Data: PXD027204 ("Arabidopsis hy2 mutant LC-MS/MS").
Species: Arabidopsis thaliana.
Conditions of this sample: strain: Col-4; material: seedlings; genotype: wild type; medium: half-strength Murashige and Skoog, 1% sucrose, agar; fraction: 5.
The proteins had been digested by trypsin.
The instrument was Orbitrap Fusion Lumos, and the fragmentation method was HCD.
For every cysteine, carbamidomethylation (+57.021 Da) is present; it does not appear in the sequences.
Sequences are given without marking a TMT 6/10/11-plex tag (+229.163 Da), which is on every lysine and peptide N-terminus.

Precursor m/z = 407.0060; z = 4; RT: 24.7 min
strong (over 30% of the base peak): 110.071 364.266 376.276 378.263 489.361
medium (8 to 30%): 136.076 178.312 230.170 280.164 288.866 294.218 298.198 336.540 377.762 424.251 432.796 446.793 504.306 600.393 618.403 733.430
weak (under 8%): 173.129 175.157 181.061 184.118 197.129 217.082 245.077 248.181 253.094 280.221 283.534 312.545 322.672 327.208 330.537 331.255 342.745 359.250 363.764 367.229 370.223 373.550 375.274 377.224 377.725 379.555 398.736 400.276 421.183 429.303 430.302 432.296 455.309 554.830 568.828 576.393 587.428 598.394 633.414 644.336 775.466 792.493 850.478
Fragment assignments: {"376.276": "y1", "489.361": "y2", "618.403": "y3", "733.430": "y4", "587.428": "b1", "294.218": "b1++", "342.745": "b2++", "378.263": "b3++", "446.793": "b4++", "298.198": "b4+++", "504.306": "b5++", "336.540": "b5+++", "568.828": "b6++", "379.555": "b6+++", "359.250": "y1-NH3", "600.393": "y3-H2O", "217.082": "internal DE-CO", "245.077": "internal DE", "253.094": "internal HD", "421.183": "internal PAHD", "110.071": "imm(H)", "230.170": "tag ion"}
Proposed peptide: KPAHDELK, probability 0.99
Modified residues: only the fixed ones
Error: +2.0 ppm
Matched intensity: 65%
Precursor neutral mass: 1623.995 Da
Residues the ladder does not order: none